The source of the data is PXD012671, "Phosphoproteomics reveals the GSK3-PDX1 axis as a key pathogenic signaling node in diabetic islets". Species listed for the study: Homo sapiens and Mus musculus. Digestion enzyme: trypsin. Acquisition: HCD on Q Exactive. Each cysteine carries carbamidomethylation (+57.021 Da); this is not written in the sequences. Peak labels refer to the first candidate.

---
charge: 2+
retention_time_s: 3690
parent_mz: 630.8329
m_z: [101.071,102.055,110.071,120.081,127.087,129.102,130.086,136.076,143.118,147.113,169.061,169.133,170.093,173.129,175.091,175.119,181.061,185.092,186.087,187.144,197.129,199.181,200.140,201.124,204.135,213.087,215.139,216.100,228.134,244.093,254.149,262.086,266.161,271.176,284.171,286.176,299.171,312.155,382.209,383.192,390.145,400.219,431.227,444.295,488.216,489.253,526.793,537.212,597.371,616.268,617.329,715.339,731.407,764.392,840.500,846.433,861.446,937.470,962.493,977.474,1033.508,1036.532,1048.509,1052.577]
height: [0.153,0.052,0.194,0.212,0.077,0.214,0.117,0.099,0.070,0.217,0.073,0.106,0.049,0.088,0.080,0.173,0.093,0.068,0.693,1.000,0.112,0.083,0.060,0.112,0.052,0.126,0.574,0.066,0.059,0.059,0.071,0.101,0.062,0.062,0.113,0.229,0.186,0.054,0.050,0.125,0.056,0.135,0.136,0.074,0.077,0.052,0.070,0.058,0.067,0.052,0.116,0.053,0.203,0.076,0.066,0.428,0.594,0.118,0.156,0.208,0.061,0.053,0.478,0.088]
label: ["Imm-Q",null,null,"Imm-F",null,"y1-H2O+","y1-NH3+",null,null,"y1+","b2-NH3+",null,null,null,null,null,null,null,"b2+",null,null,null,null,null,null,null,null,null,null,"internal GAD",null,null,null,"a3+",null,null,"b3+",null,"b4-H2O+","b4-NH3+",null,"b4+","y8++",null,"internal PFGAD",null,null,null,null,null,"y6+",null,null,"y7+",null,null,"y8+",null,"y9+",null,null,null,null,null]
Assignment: ANITPFGADQVK - near certain, 99%
PTMs: none | Chemical formula: C56H89N15O18 | Calculated mass: 1259.6510 Da | Cleavages seen: 6 of 11 | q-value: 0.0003 | Measured neutral mass: 1259.651 Da